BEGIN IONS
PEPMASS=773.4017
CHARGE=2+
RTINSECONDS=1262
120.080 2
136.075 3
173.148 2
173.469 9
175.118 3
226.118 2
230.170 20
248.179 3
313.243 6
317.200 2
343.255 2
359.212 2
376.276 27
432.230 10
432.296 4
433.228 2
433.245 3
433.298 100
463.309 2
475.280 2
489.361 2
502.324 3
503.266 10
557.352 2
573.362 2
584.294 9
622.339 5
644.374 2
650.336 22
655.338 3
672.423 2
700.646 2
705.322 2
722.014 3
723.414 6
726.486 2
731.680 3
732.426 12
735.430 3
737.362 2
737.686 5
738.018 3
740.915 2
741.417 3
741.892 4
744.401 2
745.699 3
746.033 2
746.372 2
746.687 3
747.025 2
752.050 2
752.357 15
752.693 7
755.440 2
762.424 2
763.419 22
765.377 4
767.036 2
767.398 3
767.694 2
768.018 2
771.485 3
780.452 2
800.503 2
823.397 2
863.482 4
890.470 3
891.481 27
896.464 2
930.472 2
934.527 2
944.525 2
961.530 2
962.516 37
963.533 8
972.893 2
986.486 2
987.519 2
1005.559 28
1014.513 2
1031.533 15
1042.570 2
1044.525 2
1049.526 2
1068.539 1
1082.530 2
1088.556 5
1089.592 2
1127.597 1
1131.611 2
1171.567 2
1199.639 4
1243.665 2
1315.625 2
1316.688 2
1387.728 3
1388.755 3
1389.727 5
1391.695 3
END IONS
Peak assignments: 376.276 = y_1 +K[TMT6plex], 433.298 = y_2 +G, 584.294 = y_3 +C[Trioxidation], 896.464 = y_6 +LQA, 317.200 = b_1 +[TMT6plex]-S, 432.230 = b_2 +D, 503.266 = b_3 +A, 650.336 = b_4 +F, 763.419 = b_5 +L, 891.481 = b_6 +Q, 962.516 = b_7 +A, 622.339 = a_4, 863.482 = a_6, 120.080 = imm. F, 230.170 = whole tag
Possible sequences:
#1 [TMT6plex]-SDAFLQAC[Trioxidation]GK[TMT6plex] [90%]
Mods: a TMT 6/10/11-plex tag on the N-terminus, trioxidation on C8 and a TMT 6/10/11-plex tag on K10; Formula: C60[13C]8H110N14[15N]2O22S; Monoisotopic mass: 1544.7910 Da; Intensity explained: 51%; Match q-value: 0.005; Protein: PKD/REJ-like domain-containing protein (CHLRE_14g625600v5, A0A2K3CYA4); Position in protein: 473-482; Species: Chlamydomonas reinhardtii

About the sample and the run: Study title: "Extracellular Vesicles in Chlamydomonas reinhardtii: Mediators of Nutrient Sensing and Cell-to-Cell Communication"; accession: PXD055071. This one is from Chlamydomonas reinhardtii. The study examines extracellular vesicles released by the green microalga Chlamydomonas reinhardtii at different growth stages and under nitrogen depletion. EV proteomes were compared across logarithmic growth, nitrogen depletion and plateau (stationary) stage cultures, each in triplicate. Sample details: material: extracellular vesicles from culture medium. Proteolysis was carried out with trypsin. Instrument: Orbitrap Fusion, HCD.